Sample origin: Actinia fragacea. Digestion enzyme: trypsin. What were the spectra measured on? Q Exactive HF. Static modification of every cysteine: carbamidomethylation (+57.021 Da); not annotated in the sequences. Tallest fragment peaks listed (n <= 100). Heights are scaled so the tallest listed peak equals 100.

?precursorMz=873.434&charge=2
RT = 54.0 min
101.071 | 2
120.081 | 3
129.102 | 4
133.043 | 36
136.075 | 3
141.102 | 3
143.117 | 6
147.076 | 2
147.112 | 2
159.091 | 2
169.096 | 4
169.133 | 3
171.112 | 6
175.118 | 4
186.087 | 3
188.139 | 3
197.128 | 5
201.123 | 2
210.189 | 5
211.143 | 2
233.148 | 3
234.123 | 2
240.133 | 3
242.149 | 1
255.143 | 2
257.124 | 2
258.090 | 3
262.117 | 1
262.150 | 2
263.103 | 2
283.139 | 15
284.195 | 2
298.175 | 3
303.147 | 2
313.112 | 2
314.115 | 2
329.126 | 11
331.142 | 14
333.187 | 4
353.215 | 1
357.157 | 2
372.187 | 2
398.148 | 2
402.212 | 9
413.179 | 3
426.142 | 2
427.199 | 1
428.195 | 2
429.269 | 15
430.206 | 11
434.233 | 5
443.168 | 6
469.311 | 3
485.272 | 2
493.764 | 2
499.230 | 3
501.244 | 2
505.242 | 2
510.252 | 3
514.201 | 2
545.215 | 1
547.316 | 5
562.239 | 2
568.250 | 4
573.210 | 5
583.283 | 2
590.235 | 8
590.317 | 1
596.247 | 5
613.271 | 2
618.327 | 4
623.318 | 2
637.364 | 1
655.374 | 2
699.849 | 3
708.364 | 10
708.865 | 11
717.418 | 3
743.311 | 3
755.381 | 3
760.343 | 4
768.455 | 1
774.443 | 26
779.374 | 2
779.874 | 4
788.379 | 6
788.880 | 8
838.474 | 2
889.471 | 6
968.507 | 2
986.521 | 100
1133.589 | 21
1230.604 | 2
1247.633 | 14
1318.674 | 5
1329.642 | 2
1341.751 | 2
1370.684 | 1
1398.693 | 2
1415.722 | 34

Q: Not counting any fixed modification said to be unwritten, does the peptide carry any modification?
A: No modifications to list.

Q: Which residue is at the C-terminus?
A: Residue: arginine (R).

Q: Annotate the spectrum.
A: y10 at 986.521 | C(cam) immonium at 133.043 | y14 at 1415.722 | y8 at 774.443 | y11 at 1133.589 | int(PAN) at 283.139 | b3 at 331.142 | y12 at 1247.633 | int(CPA) at 329.126 | y14^2 iso1 at 708.865 | int(PANF) at 430.206 | y14^2 at 708.364 | y15^2 iso1 at 788.880 | y15^2 at 788.379 | int(CPAN) at 443.168 | y9 at 889.471 | b2 at 171.112 | a2 at 143.117 | y5 at 547.316 | b6-NH3 at 596.247 | y13 at 1318.674 | y4 at 434.233 | y3 at 333.187 | b7 at 760.343 | int(PA) at 169.096 | y1 at 175.118 | int(PA-CO) at 141.102 | y14-NH3^2 at 699.849 | b7-NH3 at 743.311 | F immonium at 120.081 | int(AN) at 186.087 | y7 at 717.418 | b5 at 499.230 | int(CP) at 258.090 | a3 at 303.147 | y10^2 at 493.764 | y10-H2O at 968.507 | int(NF-CO) at 234.123 | y12-NH3 at 1230.604 | int(GIL) at 284.195 | b6 at 613.271 | y2 at 262.150 | y14-NH3 at 1398.693 | b4 at 428.195 | y15-H2O^2 at 779.374 | int(VCP) at 357.157 | int(NF) at 262.117

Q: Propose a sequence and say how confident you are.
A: AVCPANFPDGGILTASR (99%)

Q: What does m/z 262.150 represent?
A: That peak, m/z 262.150, is y2: the last 2 residues (SR), charge 1+.

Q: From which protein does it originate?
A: Phospholipase A-2-activating protein-like (LOC116308156, A0A6P8J418, Actinia tenebrosa), residues 18 to 34.

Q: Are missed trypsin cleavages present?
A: No missed sites.